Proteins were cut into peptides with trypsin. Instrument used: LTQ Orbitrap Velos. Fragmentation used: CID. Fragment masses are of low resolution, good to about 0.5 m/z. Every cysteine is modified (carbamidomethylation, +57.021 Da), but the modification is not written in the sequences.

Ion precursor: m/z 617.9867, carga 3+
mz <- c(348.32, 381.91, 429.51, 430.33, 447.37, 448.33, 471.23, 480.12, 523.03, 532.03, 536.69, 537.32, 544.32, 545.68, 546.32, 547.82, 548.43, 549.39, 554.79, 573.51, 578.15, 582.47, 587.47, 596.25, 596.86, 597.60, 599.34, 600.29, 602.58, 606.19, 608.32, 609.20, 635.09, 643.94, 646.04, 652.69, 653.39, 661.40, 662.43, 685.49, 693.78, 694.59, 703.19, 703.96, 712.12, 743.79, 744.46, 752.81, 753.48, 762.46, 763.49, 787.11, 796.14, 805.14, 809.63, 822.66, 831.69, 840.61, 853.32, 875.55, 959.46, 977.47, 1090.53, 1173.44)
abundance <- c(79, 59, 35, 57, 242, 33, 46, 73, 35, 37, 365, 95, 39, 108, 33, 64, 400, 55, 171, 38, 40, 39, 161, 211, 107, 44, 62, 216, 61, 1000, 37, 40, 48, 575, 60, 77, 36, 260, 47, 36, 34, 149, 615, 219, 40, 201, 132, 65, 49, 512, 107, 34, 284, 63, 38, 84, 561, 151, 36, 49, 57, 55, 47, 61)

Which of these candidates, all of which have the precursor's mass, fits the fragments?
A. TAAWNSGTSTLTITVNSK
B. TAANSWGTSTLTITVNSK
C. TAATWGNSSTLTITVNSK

A, peptide TAAWNSGTSTLTITVNSK. Ion types: b and y; matched: 16 for A, 14 for B and 12 for C.

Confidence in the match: very strong, 99%
Peak assignments:
703.19: b14++ or y14-H2O++
643.94: b13-H2O++
831.69: y16-H2O++
762.46: y7
548.43: y5
796.14: y15-H2O++
661.40: y6
447.37: y4
596.25: b12++
587.47: b12-H2O++
840.61: y16++
694.59: b14-H2O++
545.68: b11++
763.49: y7 isotope
348.32: y3
805.14: y15++
977.47: b10
549.39: y5 isotope
875.55: y8
662.43: y6 isotope
1090.53: b11
712.12: y14++
544.32: b5
448.33: y4 isotope